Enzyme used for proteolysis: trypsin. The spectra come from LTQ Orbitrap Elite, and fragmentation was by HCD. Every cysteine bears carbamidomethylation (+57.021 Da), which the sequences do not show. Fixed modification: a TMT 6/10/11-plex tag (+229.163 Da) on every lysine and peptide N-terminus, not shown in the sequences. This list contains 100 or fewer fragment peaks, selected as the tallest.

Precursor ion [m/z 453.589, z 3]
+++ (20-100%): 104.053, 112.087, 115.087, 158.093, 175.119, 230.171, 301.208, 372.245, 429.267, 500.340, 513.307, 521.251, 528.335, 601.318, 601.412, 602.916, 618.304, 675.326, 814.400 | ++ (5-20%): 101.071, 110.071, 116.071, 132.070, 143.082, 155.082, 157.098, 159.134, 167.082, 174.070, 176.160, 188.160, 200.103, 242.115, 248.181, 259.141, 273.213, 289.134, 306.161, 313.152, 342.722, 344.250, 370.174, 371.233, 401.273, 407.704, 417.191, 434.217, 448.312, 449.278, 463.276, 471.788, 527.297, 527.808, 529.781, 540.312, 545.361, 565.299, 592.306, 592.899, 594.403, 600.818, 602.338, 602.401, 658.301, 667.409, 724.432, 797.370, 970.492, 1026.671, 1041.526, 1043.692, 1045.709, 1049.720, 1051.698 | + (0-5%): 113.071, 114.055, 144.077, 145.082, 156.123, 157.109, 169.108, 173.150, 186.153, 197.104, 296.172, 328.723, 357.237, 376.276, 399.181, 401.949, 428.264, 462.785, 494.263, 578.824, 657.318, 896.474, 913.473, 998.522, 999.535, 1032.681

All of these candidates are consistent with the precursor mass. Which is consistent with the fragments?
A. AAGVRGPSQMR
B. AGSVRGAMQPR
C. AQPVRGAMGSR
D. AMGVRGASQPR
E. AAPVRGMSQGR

A. Matched b and y ions per candidate: 15 for A, 3 for B, 5 for C, 3 for D and 5 for E.

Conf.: 99%
Assigned peaks:
| m/z | ion |
|---|---|
| 175.119 | y1 |
| 306.161 | y2 |
| 434.217 | y3 |
| 521.251 | y4 |
| 618.304 | y5 |
| 675.326 | y6 |
| 494.263 | y9²⁺ |
| 529.781 | y10²⁺ |
| 301.208 | b1 |
| 372.245 | b2 |
| 429.267 | b3 |
| 528.335 | b4 |
| 342.722 | b5²⁺ |
| 371.233 | b6²⁺ |
| 463.276 | b8²⁺ |
| 157.109 | y1-H2O |
| 158.093 | y1-NH3 |
| 289.134 | y2-NH3 |
| 417.191 | y3-NH3 |
| 657.318 | y6-H2O |
| 658.301 | y6-NH3 |
| 814.400 | y7-NH3 |
| 407.704 | y7-NH3²⁺ |
| 913.473 | y8-NH3 |
| 970.492 | y9-NH3 |
| 1041.526 | y10-NH3 |
| 667.409 | b5-NH3 |
| 724.432 | b6-NH3 |
| 273.213 | a1 |
| 344.250 | a2 |
| 401.273 | a3 |
| 500.340 | a4 |
| 155.082 | internal GP |
| 157.098 | internal GV |
| 242.115 | internal GPS |
| 313.152 | internal PSQ |
| 370.174 | internal GPSQ |
| 101.071 | imm. Q |
| 104.053 | imm. M |
| 112.087 | imm. R-NH3 |
| 230.171 | cleaved tag |